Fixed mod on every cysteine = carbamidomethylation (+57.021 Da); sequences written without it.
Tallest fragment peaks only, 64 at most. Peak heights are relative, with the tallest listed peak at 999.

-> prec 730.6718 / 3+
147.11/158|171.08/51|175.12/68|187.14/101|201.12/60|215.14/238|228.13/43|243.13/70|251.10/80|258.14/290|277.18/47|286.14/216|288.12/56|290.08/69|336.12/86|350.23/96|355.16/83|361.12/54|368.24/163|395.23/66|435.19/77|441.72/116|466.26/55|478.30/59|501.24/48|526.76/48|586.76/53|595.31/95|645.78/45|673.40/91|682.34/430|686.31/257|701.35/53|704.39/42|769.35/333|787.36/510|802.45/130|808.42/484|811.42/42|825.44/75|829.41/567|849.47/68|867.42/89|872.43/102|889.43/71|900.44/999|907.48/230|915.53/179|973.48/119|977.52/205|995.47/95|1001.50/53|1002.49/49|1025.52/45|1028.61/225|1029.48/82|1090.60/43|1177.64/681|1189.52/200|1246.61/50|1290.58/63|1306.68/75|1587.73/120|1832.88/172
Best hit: REDN[+0.9840]GLTLTCEAFSEAFTK (0.90)
Mods: deamidation on N4 | Elemental formula: C93H144N24O35S | Precursor error: -0.5 ppm | Intensity explained: 49% | Bond coverage: 12 of 18 | Protein: Nephrin (NPHS1, O60500) | Residues: 408-426 | Protein's organism: Homo sapiens | Measured neutral mass: 2188.994 Da
Labelled peaks:
147.11/158 = y1+|171.08/51 = ?|175.12/68 = ?|187.14/101 = internal-LT-CO|201.12/60 = ?|215.14/238 = internal-LT|228.13/43 = ?|243.13/70 = ?|251.10/80 = ?|258.14/290 = ?|277.18/47 = ?|286.14/216 = internal-N[+0.9840]GL|288.12/56 = internal-SEA|290.08/69 = internal-CE|336.12/86 = ?|350.23/96 = ?|355.16/83 = ?|361.12/54 = ?|368.24/163 = ?|395.23/66 = y3+|435.19/77 = internal-EAFS|441.72/116 = b8-H2O++|466.26/55 = y4+|478.30/59 = ?|501.24/48 = b9++|526.76/48 = ?|586.76/53 = ?|595.31/95 = y5+|645.78/45 = b11++|673.40/91 = ?|682.34/430 = y6+|686.31/257 = b6+|701.35/53 = ?|704.39/42 = ?|769.35/333 = b7-H2O+|787.36/510 = b7+|802.45/130 = ?|808.42/484 = ?|811.42/42 = ?|825.44/75 = ?|829.41/567 = y7+|849.47/68 = ?|867.42/89 = ?|872.43/102 = ?|889.43/71 = ?|900.44/999 = b8+|907.48/230 = ?|915.53/179 = ?|973.48/119 = ?|977.52/205 = ?|995.47/95 = ?|1001.50/53 = b9+|1002.49/49 = ?|1025.52/45 = ?|1028.61/225 = ?|1029.48/82 = y9+|1090.60/43 = ?|1177.64/681 = ?|1189.52/200 = y10+|1246.61/50 = ?|1290.58/63 = ?|1306.68/75 = ?|1587.73/120 = ?|1832.88/172 = ?

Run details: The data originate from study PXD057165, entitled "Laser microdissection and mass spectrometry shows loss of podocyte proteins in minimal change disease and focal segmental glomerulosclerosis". Organism of origin: Homo sapiens. Peptides were produced with trypsin as the protease. Measured on Q Exactive.